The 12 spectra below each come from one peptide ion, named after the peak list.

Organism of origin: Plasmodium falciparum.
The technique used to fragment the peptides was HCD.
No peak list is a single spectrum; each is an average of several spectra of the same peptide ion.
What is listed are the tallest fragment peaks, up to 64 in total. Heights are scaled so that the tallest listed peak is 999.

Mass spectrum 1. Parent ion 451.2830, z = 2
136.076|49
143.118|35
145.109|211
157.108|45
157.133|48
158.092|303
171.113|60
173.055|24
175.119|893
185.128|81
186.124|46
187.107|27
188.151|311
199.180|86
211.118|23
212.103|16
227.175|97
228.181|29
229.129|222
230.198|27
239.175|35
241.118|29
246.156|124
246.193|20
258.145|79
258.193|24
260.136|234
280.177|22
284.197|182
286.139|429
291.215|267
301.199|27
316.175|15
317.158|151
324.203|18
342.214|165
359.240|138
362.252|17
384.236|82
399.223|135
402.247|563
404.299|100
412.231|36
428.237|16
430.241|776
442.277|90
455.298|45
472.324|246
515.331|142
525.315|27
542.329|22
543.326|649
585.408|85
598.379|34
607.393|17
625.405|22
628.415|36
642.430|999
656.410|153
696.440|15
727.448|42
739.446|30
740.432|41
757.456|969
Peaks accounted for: {"y1": 175.119, "y2": 246.156, "y3": 359.240, "y4": 472.324, "y5": 585.408, "y6": 642.430, "b1": 260.136, "b2": 317.158, "b3": 430.241, "b4": 543.326, "b5": 656.410, "b6": 727.448, "y1-H2O": 157.108, "y1-NH3": 158.092, "y2-NH3": 229.129, "y3-NH3": 342.214, "y4-NH3": 455.298, "y6-NH3": 625.405, "b3-H2O": 412.231, "b4-H2O": 525.315, "a3": 402.247, "a4": 515.331, "a5": 628.415, "prec-H2O²⁺": 442.277, "int GL-CO": 143.118, "int LA-CO": 157.133, "int GL": 171.113, "int LA": 185.128, "int LL-CO": 199.180, "int LL": 227.175, "int GLL": 284.197, "tag ion": 145.109, "int LL 13C": 228.181}
Best candidate: (itraq4)-DGLLLAR (confidence 0.99)
Modifications: an iTRAQ 4-plex tag on the N-terminus | Intensity explained: 70%

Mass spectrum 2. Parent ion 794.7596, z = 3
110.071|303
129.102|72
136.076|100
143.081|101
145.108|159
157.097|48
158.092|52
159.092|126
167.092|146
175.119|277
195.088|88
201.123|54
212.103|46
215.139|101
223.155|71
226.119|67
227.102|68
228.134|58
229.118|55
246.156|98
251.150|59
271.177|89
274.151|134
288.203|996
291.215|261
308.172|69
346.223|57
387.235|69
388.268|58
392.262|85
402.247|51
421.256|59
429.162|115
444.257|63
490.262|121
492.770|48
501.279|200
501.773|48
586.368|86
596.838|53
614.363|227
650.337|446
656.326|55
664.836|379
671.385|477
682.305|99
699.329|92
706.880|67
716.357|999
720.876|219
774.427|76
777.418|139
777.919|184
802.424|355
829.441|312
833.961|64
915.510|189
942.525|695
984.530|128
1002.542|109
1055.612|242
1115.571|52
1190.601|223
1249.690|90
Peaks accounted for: {"y1": 175.119, "y2": 288.203, "y4": 490.262, "y6": 716.357, "y7": 829.441, "y8": 942.525, "y9": 1055.612, "y10²⁺": 596.838, "y11": 1249.690, "b1": 274.151, "b2": 387.235, "b3": 444.257, "b4": 501.279, "b5": 614.363, "b6": 671.385, "b7": 802.424, "b8": 915.510, "b9": 1002.542, "b11": 1190.601, "b13²⁺": 720.876, "b14²⁺": 777.418, "b15²⁺": 833.961, "y1-NH3": 158.092, "y2-NH3": 271.177, "y6-NH3": 699.329, "b9-H2O": 984.530, "b10-H2O": 1115.571, "a1": 246.156, "a5": 586.368, "a7": 774.427, "int GH-CO": 167.092, "int GH": 195.088, "int LS": 201.123, "int HI-CO": 223.155, "int PE": 227.102, "int LGG": 228.134, "int DL": 229.118, "int HI": 251.150, "int GHI": 308.172, "int GHIL": 421.256, "int PESD": 429.162, "immonium H": 110.071, "tag ion": 145.108, "b14²⁺ 13C": 777.919}
Best candidate: (itraq4)-ELGGLGMLSMGHILIPESDLR (confidence 0.99)
Modifications: an iTRAQ 4-plex tag on the N-terminus | Intensity explained: 78%

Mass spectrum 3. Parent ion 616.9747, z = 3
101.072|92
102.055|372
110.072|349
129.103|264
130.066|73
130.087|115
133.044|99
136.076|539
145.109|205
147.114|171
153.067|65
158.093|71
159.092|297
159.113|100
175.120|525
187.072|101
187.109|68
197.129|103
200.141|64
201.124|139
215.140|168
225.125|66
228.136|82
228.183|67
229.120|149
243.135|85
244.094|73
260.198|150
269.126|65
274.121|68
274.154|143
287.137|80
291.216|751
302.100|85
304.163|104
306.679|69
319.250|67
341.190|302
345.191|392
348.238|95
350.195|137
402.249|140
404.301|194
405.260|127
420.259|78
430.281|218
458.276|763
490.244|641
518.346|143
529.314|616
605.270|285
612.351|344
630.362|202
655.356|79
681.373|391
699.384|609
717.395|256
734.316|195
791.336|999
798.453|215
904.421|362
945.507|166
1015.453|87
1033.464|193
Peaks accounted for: {"y1": 175.120, "y2": 304.163, "y3": 490.244, "y4": 605.270, "y5": 734.316, "y6": 791.336, "y7": 904.421, "y8": 1033.464, "b1": 274.154, "b2": 345.191, "b3": 458.276, "b4": 529.314, "b5": 630.362, "b6": 717.395, "b8": 945.507, "y1-NH3": 158.093, "y2-NH3": 287.137, "y8-H2O": 1015.453, "b5-H2O": 612.351, "b6-H2O": 699.384, "b7-H2O": 798.453, "a3": 430.281, "int SV-CO": 159.113, "int GE": 187.072, "int SV": 187.109, "int VE-CO": 201.124, "int EL-CO": 215.140, "int EL-H2O": 225.125, "int VE": 229.120, "int EL": 243.135, "int GED": 302.100, "immonium E": 102.055, "immonium W": 159.092, "tag ion": 145.109}
Best candidate: (itraq4)-EAIATSVELGEDWER (confidence 0.99)
Modifications: an iTRAQ 4-plex tag on the N-terminus | Intensity explained: 65%

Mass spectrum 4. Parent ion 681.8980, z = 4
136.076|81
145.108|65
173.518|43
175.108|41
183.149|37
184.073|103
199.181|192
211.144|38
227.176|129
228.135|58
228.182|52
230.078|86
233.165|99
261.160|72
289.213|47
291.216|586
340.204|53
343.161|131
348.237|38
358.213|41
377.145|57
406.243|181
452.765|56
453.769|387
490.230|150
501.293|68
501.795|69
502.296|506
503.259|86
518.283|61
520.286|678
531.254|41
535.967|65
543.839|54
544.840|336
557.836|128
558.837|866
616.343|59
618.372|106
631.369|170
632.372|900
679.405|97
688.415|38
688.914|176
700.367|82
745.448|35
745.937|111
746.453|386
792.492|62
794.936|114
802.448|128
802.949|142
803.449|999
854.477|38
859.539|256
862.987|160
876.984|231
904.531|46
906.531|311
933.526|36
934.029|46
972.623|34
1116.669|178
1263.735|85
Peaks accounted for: {"y1": 291.216, "y2": 406.243, "y3": 520.286, "y5": 746.453, "y6": 859.539, "y7": 972.623, "b3": 679.405, "b3²⁺": 340.204, "b4": 792.492, "b5": 906.531, "b5²⁺": 453.769, "b6²⁺": 502.296, "b7": 1116.669, "b7²⁺": 558.837, "b8": 1263.735, "b8²⁺": 632.372, "b9²⁺": 688.914, "b10²⁺": 745.937, "b11²⁺": 803.449, "b12²⁺": 876.984, "b13²⁺": 933.526, "y3-NH3": 503.259, "y4-NH3": 616.343, "b11-NH3²⁺": 794.936, "int PL-CO": 183.149, "int IL-CO": 199.181, "int PL": 211.144, "int IL": 227.176, "int IN": 228.135, "int ND": 230.078, "int LF-CO": 233.165, "int LF": 261.160, "int DIN": 343.161, "int PLF": 358.213, "int NDF": 377.145, "int FIND": 490.230, "int PLFIND": 700.367, "tag ion": 145.108, "int IL 13C": 228.182, "b13²⁺ 13C": 934.029}
Best candidate: (itraq4)-FK(itraq4)DINPLFINDFILILNDK(itraq4) (confidence 0.99)
Modifications: an iTRAQ 4-plex tag on the N-terminus, an iTRAQ 4-plex tag on K2 and an iTRAQ 4-plex tag on K19 | Intensity explained: 81%

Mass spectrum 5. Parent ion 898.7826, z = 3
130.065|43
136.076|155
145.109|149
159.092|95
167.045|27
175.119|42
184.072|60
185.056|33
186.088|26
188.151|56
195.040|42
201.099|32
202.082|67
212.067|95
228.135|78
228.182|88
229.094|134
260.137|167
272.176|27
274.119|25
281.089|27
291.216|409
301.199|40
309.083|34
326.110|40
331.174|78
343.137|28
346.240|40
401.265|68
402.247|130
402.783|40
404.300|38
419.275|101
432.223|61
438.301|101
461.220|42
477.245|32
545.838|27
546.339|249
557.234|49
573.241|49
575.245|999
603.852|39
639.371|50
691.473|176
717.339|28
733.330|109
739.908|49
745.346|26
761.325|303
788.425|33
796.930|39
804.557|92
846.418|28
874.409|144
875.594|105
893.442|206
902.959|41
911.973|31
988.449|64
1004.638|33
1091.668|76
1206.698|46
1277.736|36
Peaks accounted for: {"y1": 291.216, "y2": 419.275, "y3": 691.473, "y3²⁺": 346.240, "y4": 804.557, "y4²⁺": 402.783, "y5": 875.594, "y5²⁺": 438.301, "y6": 1004.638, "y7": 1091.668, "y7²⁺": 546.339, "y8": 1206.698, "y8²⁺": 603.852, "y9": 1277.736, "y9²⁺": 639.371, "y11²⁺": 739.908, "y12²⁺": 796.930, "b1": 260.137, "b2": 331.174, "b4": 575.245, "b5": 761.325, "b6": 874.409, "b7": 988.449, "y2-H2O": 401.265, "y2-NH3": 402.247, "b4-H2O": 557.234, "a3": 432.223, "a5": 733.330, "a6": 846.418, "int NS-H2O": 184.072, "int NA": 186.088, "int NN-CO": 201.099, "int NS": 202.082, "int LN": 228.135, "int NN": 229.094, "int NNN": 343.137, "immonium W": 159.092, "tag ion": 145.109}
Best candidate: (itraq4)-DAEDWLNNNSNADSEALK(itraq4)QK(itraq4) (confidence 0.99)
Modifications: an iTRAQ 4-plex tag on the N-terminus, an iTRAQ 4-plex tag on K18 and an iTRAQ 4-plex tag on K20 | Intensity explained: 77%

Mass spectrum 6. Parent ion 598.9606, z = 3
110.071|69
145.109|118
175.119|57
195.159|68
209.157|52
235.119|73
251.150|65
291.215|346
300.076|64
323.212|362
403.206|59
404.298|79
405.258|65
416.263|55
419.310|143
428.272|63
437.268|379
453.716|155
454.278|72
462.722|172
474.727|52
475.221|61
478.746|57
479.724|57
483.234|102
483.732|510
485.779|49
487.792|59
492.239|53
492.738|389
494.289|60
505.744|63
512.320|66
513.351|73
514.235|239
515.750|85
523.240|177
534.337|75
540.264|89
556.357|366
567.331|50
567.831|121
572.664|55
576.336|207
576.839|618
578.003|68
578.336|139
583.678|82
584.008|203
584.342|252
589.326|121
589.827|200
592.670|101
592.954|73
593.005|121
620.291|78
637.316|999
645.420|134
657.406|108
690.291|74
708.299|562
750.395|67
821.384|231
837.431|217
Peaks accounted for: {"y1": 175.119, "y3": 403.206, "y4": 540.264, "y5": 637.316, "y6": 750.395, "y7": 837.431, "b5": 708.299, "b6": 821.384, "b7²⁺": 479.724, "b8²⁺": 523.240, "y5-NH3": 620.291, "y8-H2O²⁺": 478.746, "b5-H2O": 690.291, "b8-H2O²⁺": 514.235, "prec-H2O³⁺": 592.954, "immonium H": 110.071, "tag ion": 145.109}
Best candidate: (itraq4)-ETMSDIHSIPHNNR (confidence 0.99)
Modifications: an iTRAQ 4-plex tag on the N-terminus | Intensity explained: 32%

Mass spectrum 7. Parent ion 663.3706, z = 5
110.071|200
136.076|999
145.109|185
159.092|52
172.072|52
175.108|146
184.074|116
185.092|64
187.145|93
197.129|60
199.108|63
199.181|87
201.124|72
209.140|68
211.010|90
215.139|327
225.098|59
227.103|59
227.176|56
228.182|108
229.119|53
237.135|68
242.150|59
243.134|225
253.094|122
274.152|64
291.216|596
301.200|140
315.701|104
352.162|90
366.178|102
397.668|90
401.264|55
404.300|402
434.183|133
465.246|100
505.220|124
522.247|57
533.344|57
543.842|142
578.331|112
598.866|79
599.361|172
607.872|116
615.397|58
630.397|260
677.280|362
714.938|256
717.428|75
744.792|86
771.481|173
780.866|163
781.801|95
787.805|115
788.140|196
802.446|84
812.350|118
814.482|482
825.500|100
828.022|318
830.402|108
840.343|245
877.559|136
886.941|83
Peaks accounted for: {"y1": 291.216, "y2": 404.300, "y3": 533.344, "y4": 630.397, "y4²⁺": 315.701, "y5": 717.428, "y6": 814.482, "y7²⁺": 543.842, "y8²⁺": 607.872, "y10²⁺": 714.938, "y11²⁺": 771.481, "y12²⁺": 828.022, "y13²⁺": 877.559, "y17³⁺": 744.792, "y18³⁺": 787.805, "y19³⁺": 825.500, "b1": 274.152, "b2": 434.183, "b3": 505.220, "y8-H2O²⁺": 598.866, "y8-NH3²⁺": 599.361, "int NG": 172.072, "int PS": 185.092, "int LT-CO": 187.145, "int LT-H2O": 197.129, "int PE-CO": 199.108, "int LL-CO": 199.181, "int LD-CO": 201.124, "int HV-CO": 209.140, "int LT": 215.139, "int DH-CO": 225.098, "int PE": 227.103, "int LL": 227.176, "int LD": 229.119, "int HV": 237.135, "int LQ": 242.150, "int LE": 243.134, "int DH": 253.094, "int DHV": 352.162, "int LDH": 366.178, "int QK(itraq4)": 401.264, "int LDHV": 465.246, "int TLQK(itraq4)": 615.397, "immonium H": 110.071, "immonium Y": 136.076, "tag ion": 145.109, "y18³⁺ 13C": 788.140}
Best candidate: (itraq4)-EC(cam)ANGYLELLDHVLLTLQK(itraq4)PSPELK(itraq4) (confidence 0.99)
Modifications: an iTRAQ 4-plex tag on the N-terminus, carbamidomethylation on C2, an iTRAQ 4-plex tag on K19 and an iTRAQ 4-plex tag on K25 | Intensity explained: 78%

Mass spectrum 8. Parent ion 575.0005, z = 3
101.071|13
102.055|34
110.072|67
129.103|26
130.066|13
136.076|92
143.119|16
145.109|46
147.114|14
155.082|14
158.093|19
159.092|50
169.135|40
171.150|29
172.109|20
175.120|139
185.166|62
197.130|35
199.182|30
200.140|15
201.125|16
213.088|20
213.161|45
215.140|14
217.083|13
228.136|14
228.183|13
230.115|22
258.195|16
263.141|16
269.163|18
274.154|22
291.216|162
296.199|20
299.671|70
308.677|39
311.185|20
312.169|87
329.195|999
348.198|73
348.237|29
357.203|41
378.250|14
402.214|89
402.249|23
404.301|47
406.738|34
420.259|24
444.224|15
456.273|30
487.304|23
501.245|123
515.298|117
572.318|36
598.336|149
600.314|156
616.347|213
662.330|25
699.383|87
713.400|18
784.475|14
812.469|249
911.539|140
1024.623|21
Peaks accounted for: {"y1": 175.120, "y3": 329.195, "y4": 444.224, "y5": 501.245, "y6": 600.314, "y7": 699.383, "y8²⁺": 406.738, "y9²⁺": 456.273, "b1": 274.154, "b2": 402.214, "b3": 515.298, "b4": 616.347, "b5": 713.400, "b6": 812.469, "b7": 911.539, "b8": 1024.623, "y1-NH3": 158.093, "y3-H2O": 311.185, "y3-NH3": 312.169, "b4-H2O": 598.336, "a3": 487.304, "a6": 784.475, "int PG": 155.082, "int PV-CO": 169.135, "int VL-CO": 185.166, "int PV": 197.130, "int DP": 213.088, "int VL": 213.161, "int IT": 215.140, "int PVV": 296.199, "immonium Q": 101.071, "immonium E": 102.055, "tag ion": 145.109}
Best candidate: (itraq4)-EQITPVVLVVGDPGR (confidence 0.99)
Modifications: an iTRAQ 4-plex tag on the N-terminus | Intensity explained: 74%

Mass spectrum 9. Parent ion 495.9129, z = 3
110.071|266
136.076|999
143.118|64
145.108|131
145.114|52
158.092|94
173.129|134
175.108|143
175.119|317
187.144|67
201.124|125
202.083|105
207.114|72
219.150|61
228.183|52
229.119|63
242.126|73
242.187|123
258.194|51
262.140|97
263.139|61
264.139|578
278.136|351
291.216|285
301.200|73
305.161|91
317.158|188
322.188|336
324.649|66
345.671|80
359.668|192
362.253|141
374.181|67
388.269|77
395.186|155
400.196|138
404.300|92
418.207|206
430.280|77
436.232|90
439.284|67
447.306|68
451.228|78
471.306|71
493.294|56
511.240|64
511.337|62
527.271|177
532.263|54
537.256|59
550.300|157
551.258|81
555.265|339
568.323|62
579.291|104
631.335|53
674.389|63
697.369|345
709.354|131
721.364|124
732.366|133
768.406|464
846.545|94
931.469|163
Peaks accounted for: {"y1": 175.119, "y2": 322.188, "y3": 451.228, "y4": 550.300, "y5": 697.369, "y6": 768.406, "y7": 931.469, "b2": 317.158, "b3": 418.207, "b4": 555.265, "b4²⁺": 278.136, "b5²⁺": 359.668, "b6²⁺": 395.186, "y1-NH3": 158.092, "y2-NH3": 305.161, "b3-H2O": 400.196, "b4-H2O": 537.256, "a4": 527.271, "int VE-CO": 201.124, "int VE": 229.119, "immonium H": 110.071, "immonium Y": 136.076, "tag ion": 145.108}
Best candidate: (itraq4)-GDTHYAFVEFR (confidence 0.99)
Modifications: an iTRAQ 4-plex tag on the N-terminus | Intensity explained: 57%

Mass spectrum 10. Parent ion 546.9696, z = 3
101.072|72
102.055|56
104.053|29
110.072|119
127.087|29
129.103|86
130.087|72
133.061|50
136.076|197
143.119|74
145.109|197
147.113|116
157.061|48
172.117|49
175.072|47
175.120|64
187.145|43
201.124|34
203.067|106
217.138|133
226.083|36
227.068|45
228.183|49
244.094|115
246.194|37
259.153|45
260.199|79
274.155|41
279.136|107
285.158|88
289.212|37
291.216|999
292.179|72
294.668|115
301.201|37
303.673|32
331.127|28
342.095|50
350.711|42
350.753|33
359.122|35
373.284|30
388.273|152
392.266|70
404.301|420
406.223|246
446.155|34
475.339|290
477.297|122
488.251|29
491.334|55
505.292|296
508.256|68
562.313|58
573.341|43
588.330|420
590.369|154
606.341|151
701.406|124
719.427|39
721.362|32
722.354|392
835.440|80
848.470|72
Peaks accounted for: {"y1": 291.216, "y2": 404.301, "y3": 475.339, "y4": 590.369, "b1": 292.179, "b2": 406.223, "b3": 505.292, "b4": 606.341, "b5": 719.427, "y4-NH3": 573.341, "y5-H2O²⁺": 350.711, "b4-H2O": 588.330, "a3": 477.297, "int SD-CO": 175.072, "int VT": 201.124, "int SD": 203.067, "int DQ": 244.094, "int SDQ": 331.127, "int DQD": 359.122, "int SDQD": 446.155, "immonium Q": 101.072, "tag ion": 145.109}
Best candidate: (itraq4)-FNVTISDQDALK(itraq4) (confidence 0.99)
Modifications: an iTRAQ 4-plex tag on the N-terminus and an iTRAQ 4-plex tag on K12 | Intensity explained: 56%

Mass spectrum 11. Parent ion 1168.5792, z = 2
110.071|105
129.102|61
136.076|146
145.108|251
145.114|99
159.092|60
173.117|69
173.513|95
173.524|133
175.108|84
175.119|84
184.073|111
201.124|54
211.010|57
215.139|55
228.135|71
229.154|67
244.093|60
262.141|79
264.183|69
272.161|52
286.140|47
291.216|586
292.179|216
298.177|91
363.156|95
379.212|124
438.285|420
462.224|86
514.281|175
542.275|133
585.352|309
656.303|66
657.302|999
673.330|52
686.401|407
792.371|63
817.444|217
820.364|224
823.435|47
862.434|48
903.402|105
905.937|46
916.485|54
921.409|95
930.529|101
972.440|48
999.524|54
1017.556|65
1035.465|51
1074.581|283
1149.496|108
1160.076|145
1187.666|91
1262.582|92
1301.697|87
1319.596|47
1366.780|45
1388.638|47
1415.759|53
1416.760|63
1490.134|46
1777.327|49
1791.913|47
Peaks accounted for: {"y1": 291.216, "y2": 438.285, "y3": 585.352, "y4": 686.401, "y5": 817.444, "y6": 930.529, "y7": 1017.556, "y8": 1074.581, "y9": 1187.666, "y10": 1301.697, "y11": 1415.759, "b1": 292.179, "b2": 379.212, "b3": 542.275, "b4": 657.302, "b5": 820.364, "b6": 921.409, "b7": 1035.465, "b8": 1149.496, "b9": 1262.582, "b10": 1319.596, "b6-H2O": 903.402, "b11-H2O": 1388.638, "a1": 264.183, "a3": 514.281, "a5": 792.371, "prec-NH3²⁺": 1160.076, "int SL": 201.124, "int NL": 228.135, "immonium Y": 136.076, "tag ion": 145.108, "y11 13C": 1416.760}
Best candidate: (itraq4)-FSYDYTNNLGSLMTFFK(itraq4) (confidence 0.99)
Modifications: an iTRAQ 4-plex tag on the N-terminus and an iTRAQ 4-plex tag on K17 | Intensity explained: 73%

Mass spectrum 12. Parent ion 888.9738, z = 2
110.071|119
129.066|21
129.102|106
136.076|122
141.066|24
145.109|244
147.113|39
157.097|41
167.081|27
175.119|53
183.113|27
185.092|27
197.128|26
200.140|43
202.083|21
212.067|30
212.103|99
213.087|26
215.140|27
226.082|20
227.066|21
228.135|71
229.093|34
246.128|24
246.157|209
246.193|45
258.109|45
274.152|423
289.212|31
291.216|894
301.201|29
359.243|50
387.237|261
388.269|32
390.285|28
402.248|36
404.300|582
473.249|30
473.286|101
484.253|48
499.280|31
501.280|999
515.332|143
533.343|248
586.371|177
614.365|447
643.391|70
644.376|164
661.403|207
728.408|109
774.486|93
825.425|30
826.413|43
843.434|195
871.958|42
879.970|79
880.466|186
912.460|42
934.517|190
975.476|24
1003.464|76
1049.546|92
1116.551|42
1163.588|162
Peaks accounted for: {"y1": 291.216, "y2": 404.300, "y3": 533.343, "y4": 661.403, "y5": 774.486, "y6": 934.517, "y7": 1049.546, "y8": 1163.588, "b1": 274.152, "b2": 387.237, "b3": 501.280, "b4": 614.365, "b5": 728.408, "b6": 843.434, "b7": 1003.464, "b8": 1116.551, "y3-H2O": 515.332, "y4-H2O": 643.391, "y4-NH3": 644.376, "b3-NH3": 484.253, "b6-H2O": 825.425, "b6-NH3": 826.413, "a1": 246.157, "a2": 359.243, "a3": 473.286, "a4": 586.371, "a7": 975.476, "prec-H2O²⁺": 879.970, "prec-NH3²⁺": 880.466, "int IN-CO": 200.140, "int IN": 228.135, "int QE": 258.109, "tag ion": 145.109}
Best candidate: (itraq4)-EININDC(cam)IQEIK(itraq4) (confidence 0.99)
Modifications: an iTRAQ 4-plex tag on the N-terminus, carbamidomethylation on C7 and an iTRAQ 4-plex tag on K12 | Intensity explained: 84%